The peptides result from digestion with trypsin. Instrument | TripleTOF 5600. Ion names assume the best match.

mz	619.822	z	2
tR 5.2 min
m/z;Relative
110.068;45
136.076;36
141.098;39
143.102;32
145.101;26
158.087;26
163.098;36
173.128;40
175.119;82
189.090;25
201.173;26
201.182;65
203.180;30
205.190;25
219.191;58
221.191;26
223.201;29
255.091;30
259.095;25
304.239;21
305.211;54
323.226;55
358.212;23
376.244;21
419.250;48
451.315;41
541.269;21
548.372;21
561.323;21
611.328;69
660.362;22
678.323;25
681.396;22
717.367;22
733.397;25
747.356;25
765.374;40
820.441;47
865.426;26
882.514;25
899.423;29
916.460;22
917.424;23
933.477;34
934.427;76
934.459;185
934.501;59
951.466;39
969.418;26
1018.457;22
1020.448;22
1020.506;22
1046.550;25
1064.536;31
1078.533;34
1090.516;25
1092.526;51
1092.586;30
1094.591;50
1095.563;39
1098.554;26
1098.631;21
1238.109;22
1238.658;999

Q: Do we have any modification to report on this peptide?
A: Yes, the peptide carries an iTRAQ 8-plex tag on the N-terminus.

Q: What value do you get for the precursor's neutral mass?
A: Evaluating 2 × (m/z − 1.00728) gives 1237.629 Da.

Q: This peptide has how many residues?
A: The peptide has 9 residues.

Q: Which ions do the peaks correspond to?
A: 175.12 [y1 +R] | 733.40 [y7] | 419.25 [b1 +(itraq8)-N] | 678.32 [b4 +SDG] | 765.37 [b5 +S] | 951.47 [b7 +VS] | 1064.54 [b8 +I] | 358.21 [y3-NH3] | 747.36 [b5-H2O] | 934.43 [b7-NH3] | 1046.55 [b8-H2O] | 611.33 [prec-NH3++] | 1238.66 [prec] | 305.21 [cleaved tag]

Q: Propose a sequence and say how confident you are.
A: (itraq8)-NSDGSVSIR
Posterior probability: 0.99
Could also be: -

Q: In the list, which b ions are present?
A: b1, b4, b5, b7 and b8.

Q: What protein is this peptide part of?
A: Protein-L-isoaspartate O-methyltransferase (Ahy_A01g002555, A0A445EQW5), residues 215 to 223.

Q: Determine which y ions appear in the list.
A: y1 and y7.